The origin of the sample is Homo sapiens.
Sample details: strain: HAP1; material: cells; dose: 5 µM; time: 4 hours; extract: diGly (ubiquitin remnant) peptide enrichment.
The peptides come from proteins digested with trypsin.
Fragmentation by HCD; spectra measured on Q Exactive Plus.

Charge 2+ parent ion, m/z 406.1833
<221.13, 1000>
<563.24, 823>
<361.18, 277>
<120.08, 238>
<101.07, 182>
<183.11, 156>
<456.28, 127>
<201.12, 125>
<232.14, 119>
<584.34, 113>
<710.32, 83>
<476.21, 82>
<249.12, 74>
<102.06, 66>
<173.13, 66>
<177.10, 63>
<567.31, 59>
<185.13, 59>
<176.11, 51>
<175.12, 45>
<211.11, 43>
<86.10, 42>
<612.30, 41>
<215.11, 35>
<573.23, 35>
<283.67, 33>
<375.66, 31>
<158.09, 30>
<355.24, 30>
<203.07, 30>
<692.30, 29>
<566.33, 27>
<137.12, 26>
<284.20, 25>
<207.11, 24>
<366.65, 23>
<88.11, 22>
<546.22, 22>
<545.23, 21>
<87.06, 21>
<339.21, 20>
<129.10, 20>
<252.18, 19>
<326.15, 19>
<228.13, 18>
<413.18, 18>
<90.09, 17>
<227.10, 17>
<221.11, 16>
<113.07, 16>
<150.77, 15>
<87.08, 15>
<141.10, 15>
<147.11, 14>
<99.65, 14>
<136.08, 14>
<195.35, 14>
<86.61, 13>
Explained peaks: 175.12 (y1); 232.14 (y2); 361.18 (y3); 476.21 (y4); 563.24 (y5); 710.32 (y6); 249.12 (b2); 158.09 (y1-NH3); 215.11 (y2-NH3); 545.23 (y5-H2O); 546.22 (y5-NH3); 692.30 (y6-H2O); 221.13 (a2); 203.07 (int(SD)); 102.06 (imm(E)); 120.08 (imm(F))
Proposed sequence: TFSDEGR
Estimated confidence: 99%
Modifications: none; Theoretical neutral mass: 810.3508 Da; Error: +1.5 ppm; Matched intensity: 63%; Bonds covered: 6 of 6; Protein: Zinc finger and BTB domain-containing protein 14 (ZBTB14, O43829); Location: 285-291; Organism: Homo sapiens; Neutral mass: 810.352 Da